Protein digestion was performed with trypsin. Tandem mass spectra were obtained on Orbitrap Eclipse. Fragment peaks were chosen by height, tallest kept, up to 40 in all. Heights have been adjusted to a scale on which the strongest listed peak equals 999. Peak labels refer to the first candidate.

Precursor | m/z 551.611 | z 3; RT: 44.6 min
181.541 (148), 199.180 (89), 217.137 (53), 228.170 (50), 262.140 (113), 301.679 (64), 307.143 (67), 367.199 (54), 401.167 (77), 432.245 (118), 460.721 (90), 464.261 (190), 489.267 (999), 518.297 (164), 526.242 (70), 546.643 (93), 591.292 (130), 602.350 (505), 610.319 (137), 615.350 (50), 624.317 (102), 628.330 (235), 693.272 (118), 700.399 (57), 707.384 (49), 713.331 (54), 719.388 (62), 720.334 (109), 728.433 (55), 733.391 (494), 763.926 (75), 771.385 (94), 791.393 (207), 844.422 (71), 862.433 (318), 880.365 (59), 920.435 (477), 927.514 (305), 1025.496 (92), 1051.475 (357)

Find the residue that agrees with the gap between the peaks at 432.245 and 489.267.
Subtraction gives 57.022, which matches the residue mass of glycine (G) (57.021).

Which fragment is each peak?
262.140 [y2]; 432.245 [y4]; 489.267 [y5]; 602.350 [y6]; 301.679 [y6(2+)]; 733.391 [y7]; 367.199 [y7(2+)]; 862.433 [y8]; 1025.496 [y9]; 713.331 [y13(2+)]; 228.170 [b2]; 628.330 [b6]; 791.393 [b7]; 920.435 [b8]; 460.721 [b8(2+)]; 1051.475 [b9]; 526.242 [b9(2+)]; 844.422 [y8-H2O]; 610.319 [b6-H2O]; 401.167 [PDST internal]; 693.272 [PDSTYE internal]

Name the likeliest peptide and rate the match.
KVPDSTYEMIGGLDK, near certain